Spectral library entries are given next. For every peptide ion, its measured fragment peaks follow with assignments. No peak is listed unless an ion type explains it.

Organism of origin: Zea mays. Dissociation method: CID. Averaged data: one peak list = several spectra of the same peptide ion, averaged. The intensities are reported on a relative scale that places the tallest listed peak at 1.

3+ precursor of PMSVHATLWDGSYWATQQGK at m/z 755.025
818.404: 1.00 = y7
632.327: 0.94 = y6
561.290: 0.52 = y5
749.343: 0.36 = precursor-17^3
981.463: 0.32 = y8
714.314: 0.28 = b13-18^2
723.319: 0.27 = b13^2
569.764: 0.27 = b10^2
837.418: 0.26 = b8
749.011: 0.21 = precursor-18^3
632.782: 0.21 = b12-18^2
641.788: 0.20 = b12^2
816.861: 0.20 = b14^2 13C
838.409: 0.17 = b8 13C
816.360: 0.17 = b14^2
491.236: 0.16 = y8^2
598.274: 0.15 = b11^2
1125.521: 0.14 = y10
851.879: 0.13 = b15^2
1240.542: 0.12 = y11
623.292: 0.11 = b6
1138.516: 0.10 = b10
1282.578: 0.10 = b12
1017.975: 0.09 = y18^2
Match confidence: 0.99

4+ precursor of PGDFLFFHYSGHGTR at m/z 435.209
777.352: 1.00 = y7
614.291: 0.76 = y6
457.707: 0.26 = y8^2
914.409: 0.25 = y8
389.175: 0.22 = y7^2
417.171: 0.20 = b4
527.260: 0.18 = y5
333.182: 0.18 = y3
270.103: 0.17 = b3
432.195: 0.13 = int FFH
502.257: 0.13 = a5
531.244: 0.12 = y9^2
604.774: 0.11 = y10^2
760.329: 0.11 = y7-17
530.252: 0.10 = b5
470.239: 0.10 = y4
285.130: 0.09 = int FH
273.129: 0.09 = int HY-28
597.269: 0.09 = y6-17
661.316: 0.08 = y11^2
759.342: 0.07 = y7-18
1061.480: 0.07 = y9
596.278: 0.07 = y6-18
320.118: 0.06 = int GDF
301.124: 0.06 = int HY
677.318: 0.06 = b6
448.191: 0.06 = int FHY
649.323: 0.05 = a6
Match confidence: 0.99

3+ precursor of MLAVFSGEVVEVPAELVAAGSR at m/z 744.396
970.517: 1.00 = y10
934.462: 0.34 = b9
485.762: 0.34 = y10^2
873.469: 0.25 = y9
673.391: 0.25 = y7
802.433: 0.23 = y8
560.303: 0.21 = y6
835.392: 0.21 = b8
461.237: 0.20 = y5
535.294: 0.16 = y11^2
411.215: 0.16 = int PAEL
1163.564: 0.14 = b11 13C
1162.572: 0.13 = b11
1033.526: 0.13 = b10
688.323: 0.12 = b7-18
298.133: 0.11 = int PAE
1069.593: 0.09 = y11
1198.627: 0.09 = y12
1070.583: 0.08 = y11 13C
316.162: 0.07 = b3
649.324: 0.07 = b6
390.198: 0.06 = y4
953.502: 0.04 = y10-17
Match confidence: 0.99